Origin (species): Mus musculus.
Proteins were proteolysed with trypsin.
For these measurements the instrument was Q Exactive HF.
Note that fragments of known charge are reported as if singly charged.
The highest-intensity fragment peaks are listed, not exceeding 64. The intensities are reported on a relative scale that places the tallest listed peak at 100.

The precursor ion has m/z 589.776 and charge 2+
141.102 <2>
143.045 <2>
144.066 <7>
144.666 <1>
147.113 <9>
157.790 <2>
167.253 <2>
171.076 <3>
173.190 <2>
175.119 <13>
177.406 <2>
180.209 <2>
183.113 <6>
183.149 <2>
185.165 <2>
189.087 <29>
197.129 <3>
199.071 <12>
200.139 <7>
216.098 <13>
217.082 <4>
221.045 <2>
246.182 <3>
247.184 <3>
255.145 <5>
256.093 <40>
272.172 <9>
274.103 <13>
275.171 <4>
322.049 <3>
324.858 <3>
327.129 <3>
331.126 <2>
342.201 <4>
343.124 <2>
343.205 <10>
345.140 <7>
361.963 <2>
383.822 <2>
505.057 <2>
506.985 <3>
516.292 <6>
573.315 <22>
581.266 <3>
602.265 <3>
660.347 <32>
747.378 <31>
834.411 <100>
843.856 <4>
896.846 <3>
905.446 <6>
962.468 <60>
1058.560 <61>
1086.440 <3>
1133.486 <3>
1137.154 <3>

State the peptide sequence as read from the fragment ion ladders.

The precursor at m/z 589.776, charge 2+, has a neutral mass of 1177.537 Da.

y fragments, read from the C-terminus, starting with one water and one proton (19.018):
y1 175.119: +156.101 = R
y2 272.172: +97.053 = P
y4 516.292: +244.120 = a gap (could be F + P, or L/I + M, in either order)
y5 573.315: +57.023 = G
y6 660.347: +87.032 = S
y7 747.378: +87.031 = S
y8 834.411: +87.033 = S
y9 905.446: +71.035 = A
y10 962.468: +57.022 = G
Last y -> MH+ (whole peptide): 216.08 = a gap (could be C + L/I, or D + T, or E + S, in either order)

Stepping through the b ions from the N-terminus, beginning from a proton (1.007):
b2 217.082: +216.075 = a gap (could be C + L/I, or D + T, or E + S, in either order)
b3 274.103: +57.021 = G
b4 345.140: +71.037 = A

Putting the steps together: [216.075]GASSSG[244.120]PR. This is not a full sequence.

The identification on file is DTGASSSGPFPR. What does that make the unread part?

216.075 Da is DT, whose residues add up to 216.075.
244.120 Da is PF, whose residues add up to 244.121.
Peptide mass: 1177.536 Da (calculated).

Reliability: confident
Fragment annotation: 175.119 is y1, 189.087 is a2, 199.071 is b2-H2O, 216.098 is int GAS, 217.082 is b2, 255.145 is y2-NH3, 256.093 is b3-H2O, 272.172 is y2, 274.103 is b3, 327.129 is b4-H2O, 345.140 is b4, 516.292 is y4, 573.315 is y5, 581.266 is precursor-NH3++, 660.347 is y6, 747.378 is y7, 834.411 is y8, 905.446 is y9, 962.468 is y10